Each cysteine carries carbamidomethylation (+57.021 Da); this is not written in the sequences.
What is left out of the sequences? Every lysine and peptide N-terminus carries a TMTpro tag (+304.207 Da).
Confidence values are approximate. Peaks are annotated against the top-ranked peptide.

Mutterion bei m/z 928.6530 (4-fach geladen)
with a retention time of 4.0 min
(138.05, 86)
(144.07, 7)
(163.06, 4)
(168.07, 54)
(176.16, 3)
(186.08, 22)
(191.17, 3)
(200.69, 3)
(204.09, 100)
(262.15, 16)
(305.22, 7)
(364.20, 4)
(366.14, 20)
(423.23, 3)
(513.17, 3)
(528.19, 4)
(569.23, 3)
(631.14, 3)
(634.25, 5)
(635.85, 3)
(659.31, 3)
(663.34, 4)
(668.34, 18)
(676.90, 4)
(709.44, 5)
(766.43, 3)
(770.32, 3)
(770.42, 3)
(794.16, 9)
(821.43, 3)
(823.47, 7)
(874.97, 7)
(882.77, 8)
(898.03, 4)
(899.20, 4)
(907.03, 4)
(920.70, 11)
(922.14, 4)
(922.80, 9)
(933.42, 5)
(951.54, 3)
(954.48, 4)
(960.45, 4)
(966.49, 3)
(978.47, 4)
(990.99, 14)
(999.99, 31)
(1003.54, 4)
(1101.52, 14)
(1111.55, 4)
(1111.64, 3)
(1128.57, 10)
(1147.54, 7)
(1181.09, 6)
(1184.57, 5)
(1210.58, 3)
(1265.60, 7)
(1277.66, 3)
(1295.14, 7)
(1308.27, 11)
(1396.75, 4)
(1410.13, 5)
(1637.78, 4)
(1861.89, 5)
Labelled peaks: no assignments
Interpretation: no reliable match

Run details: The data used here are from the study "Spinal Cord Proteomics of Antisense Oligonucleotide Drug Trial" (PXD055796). Taxon: Homo sapiens. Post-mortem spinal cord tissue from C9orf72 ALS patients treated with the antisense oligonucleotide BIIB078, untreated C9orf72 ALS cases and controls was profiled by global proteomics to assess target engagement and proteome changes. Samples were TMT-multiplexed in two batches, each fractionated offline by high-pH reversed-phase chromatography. Sample conditions: run type: fraction series; material: spinal cord tissue; extract: high-pH reversed-phase peptide fraction; fraction: 56. Peptides were produced with trypsin as the protease. Spectra from Orbitrap Astral, fragmentation method HCD.